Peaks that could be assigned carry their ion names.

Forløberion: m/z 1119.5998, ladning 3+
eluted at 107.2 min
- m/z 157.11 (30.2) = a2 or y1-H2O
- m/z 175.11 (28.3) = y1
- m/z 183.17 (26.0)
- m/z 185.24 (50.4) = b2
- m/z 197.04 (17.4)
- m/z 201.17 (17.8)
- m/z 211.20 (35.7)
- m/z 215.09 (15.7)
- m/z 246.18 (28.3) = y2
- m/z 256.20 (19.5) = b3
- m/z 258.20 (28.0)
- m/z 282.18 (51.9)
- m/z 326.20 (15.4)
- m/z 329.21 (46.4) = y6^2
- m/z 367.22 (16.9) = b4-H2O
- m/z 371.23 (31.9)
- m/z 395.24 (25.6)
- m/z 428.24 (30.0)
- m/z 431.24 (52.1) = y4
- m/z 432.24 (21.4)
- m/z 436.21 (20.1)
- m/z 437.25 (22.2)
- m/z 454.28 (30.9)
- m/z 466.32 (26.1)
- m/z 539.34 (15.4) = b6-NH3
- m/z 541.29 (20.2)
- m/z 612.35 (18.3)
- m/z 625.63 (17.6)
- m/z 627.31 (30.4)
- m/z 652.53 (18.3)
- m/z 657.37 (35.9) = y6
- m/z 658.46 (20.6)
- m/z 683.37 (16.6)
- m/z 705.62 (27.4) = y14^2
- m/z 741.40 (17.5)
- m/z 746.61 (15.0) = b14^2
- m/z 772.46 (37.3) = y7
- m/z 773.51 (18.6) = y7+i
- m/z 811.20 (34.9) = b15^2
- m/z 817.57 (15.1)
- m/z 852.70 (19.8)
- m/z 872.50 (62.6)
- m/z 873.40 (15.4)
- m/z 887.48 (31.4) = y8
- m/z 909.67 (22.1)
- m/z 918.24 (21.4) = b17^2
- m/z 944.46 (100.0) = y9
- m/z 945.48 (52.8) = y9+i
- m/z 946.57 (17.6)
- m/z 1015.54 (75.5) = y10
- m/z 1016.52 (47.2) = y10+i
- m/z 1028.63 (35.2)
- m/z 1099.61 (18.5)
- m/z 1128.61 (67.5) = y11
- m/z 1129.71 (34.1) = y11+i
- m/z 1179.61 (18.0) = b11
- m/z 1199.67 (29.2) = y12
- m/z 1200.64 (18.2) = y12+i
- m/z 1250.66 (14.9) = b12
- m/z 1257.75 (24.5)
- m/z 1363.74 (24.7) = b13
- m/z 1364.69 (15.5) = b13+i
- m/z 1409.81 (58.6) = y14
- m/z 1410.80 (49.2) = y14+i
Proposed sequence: ALAENGIEHPFAIQELTLPLALAGDDLIGQAR
Reliability: very strong, 99%
Formula: C150H242N40O47
Matched intensity: 58%
Cleavages seen: 19 of 31
Neutral mass: 3355.778 Da

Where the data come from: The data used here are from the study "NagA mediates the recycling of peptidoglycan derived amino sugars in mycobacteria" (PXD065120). The biological material was derived from Mycolicibacterium smegmatis. The sample: material: whole cells; medium: Middlebrook 7H9; time: mid-exponential phase (OD600 0.8); genotype: wild type. Digestion: trypsin. MS used: Orbitrap Fusion. The fragment scans are low resolution (about ±0.5 m/z).